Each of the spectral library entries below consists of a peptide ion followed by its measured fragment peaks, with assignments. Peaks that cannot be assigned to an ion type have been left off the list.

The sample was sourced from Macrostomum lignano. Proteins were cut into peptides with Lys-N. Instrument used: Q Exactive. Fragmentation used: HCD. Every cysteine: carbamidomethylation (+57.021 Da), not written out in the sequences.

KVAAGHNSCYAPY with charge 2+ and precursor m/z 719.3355
'101.108': 1.1 (a1)
'110.072': 5.6 (H immonium)
'133.043': 1.9 (C(cam) immonium)
'136.076': 9.6 (Y immonium)
'141.103': 3.3 (int(AP-CO))
'169.098': 4.6 (int(AP))
'182.082': 3.1 (y1)
'195.088': 1.0 (int(GH))
'279.134': 100.0 (y2)
'299.208': 1.1 (b3)
'337.163': 1.4 (int(AAGH))
'350.172': 5.4 (y3)
'383.204': 1.4 (b8++)
'454.215': 1.4 (b9-H2O++)
'463.220': 4.3 (b9++)
'544.752': 3.4 (b10++)
'564.326': 2.4 (b6)
'580.271': 2.5 (b11++)
'678.372': 1.4 (b7)
'765.406': 1.1 (b8)
'925.433': 2.3 (b9)
'1060.501': 2.4 (a10)
'1088.497': 3.7 (b10)
'1131.539': 5.1 (a11)
'1141.523': 1.9 (b11-H2O)
'1142.512': 2.8 (b11-NH3)
'1159.534': 14.6 (b11)
Probability correct: 0.99

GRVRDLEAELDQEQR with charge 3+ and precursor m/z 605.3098
'101.072': 10.6 (Q immonium)
'102.055': 34.9 (E immonium)
'112.087': 8.0 (R-NH3 immonium)
'158.092': 10.2 (y1-NH3)
'173.092': 4.5 (int(EA-CO))
'175.119': 40.0 (y1)
'197.104': 11.1 (b2-NH3)
'201.087': 9.3 (int(EA))
'201.124': 4.4 (int(DL-CO))
'214.130': 5.7 (b2)
'229.118': 4.5 (int(DL))
'235.153': 6.5 (b4++)
'244.093': 4.2 (int(DQ))
'286.151': 12.0 (y2-NH3)
'292.667': 98.0 (b5++)
'303.177': 71.7 (y2)
'405.216': 4.5 (b7-NH3++)
'413.730': 29.5 (b7++)
'432.220': 9.3 (y3)
'440.736': 4.4 (b8-NH3++)
'449.249': 8.1 (b8++)
'513.770': 31.8 (b9++)
'542.267': 5.0 (y4-H2O)
'543.252': 9.2 (y4-NH3)
'560.279': 60.2 (y4)
'567.300': 16.2 (b5-NH3)
'570.313': 11.4 (b10++)
'584.327': 4.6 (b5)
'599.308': 9.0 (precursor-H2O+++)
'599.640': 13.0 (precursor-NH3+++)
'627.826': 100.0 (b11++)
'658.280': 4.6 (y5-NH3)
'675.306': 33.0 (y5)
'680.385': 12.7 (b6-NH3)
'691.855': 19.2 (b12++)
'756.377': 33.4 (b13++)
'788.390': 24.5 (y6)
'800.900': 6.3 (y13++)
'809.427': 18.5 (b7-NH3)
'820.406': 6.7 (b14++)
'880.464': 12.8 (b8-NH3)
'917.433': 11.5 (y7)
'988.470': 14.5 (y8)
'1009.507': 14.8 (b9-NH3)
'1230.597': 12.8 (y10)
Probability correct: 0.99

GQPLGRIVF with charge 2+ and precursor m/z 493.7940
'112.087': 2.8 (R-NH3 immonium)
'120.081': 23.0 (F immonium)
'158.093': 5.0 (a2)
'166.087': 18.0 (y1)
'169.061': 58.3 (b2-NH3)
'183.149': 37.0 (int(PL-CO))
'186.088': 49.3 (b2)
'211.145': 9.8 (int(PL))
'214.130': 1.9 (int(GR))
'265.155': 2.9 (y2)
'327.214': 4.4 (int(LGR))
'401.253': 33.2 (y7++)
'424.267': 12.3 (int(PLGR))
'426.283': 2.5 (int(GRIV))
'537.351': 5.3 (int(PLGRI))
'591.362': 46.0 (y5)
'636.420': 12.1 (int(PLGRIV))
'704.446': 40.3 (y6)
'784.478': 2.8 (y7-NH3)
'801.500': 100.0 (y7)
Probability correct: 0.99

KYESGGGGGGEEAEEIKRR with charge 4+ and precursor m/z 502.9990
'102.056': 38.3 (E immonium)
'112.087': 12.8 (R-NH3 immonium)
'136.076': 28.4 (Y immonium)
'157.109': 13.6 (y1-H2O)
'172.072': 12.3 (int(GGG))
'175.119': 41.7 (y1)
'274.104': 19.7 (int(ESG))
'286.704': 11.3 (y4++)
'351.225': 17.9 (y5++)
'415.747': 18.2 (y6++)
'451.265': 72.4 (y7++)
'506.781': 24.9 (y8-H2O++)
'515.786': 100.0 (y8++)
'565.262': 11.6 (b5)
'571.303': 21.5 (y9-H2O++)
'580.308': 40.1 (y9++)
'608.818': 65.0 (y10++)
'622.284': 22.6 (b6)
'637.329': 67.9 (y11++)
'665.840': 42.8 (y12++)
'679.305': 18.0 (b7)
'694.350': 23.7 (y13++)
Probability correct: 0.99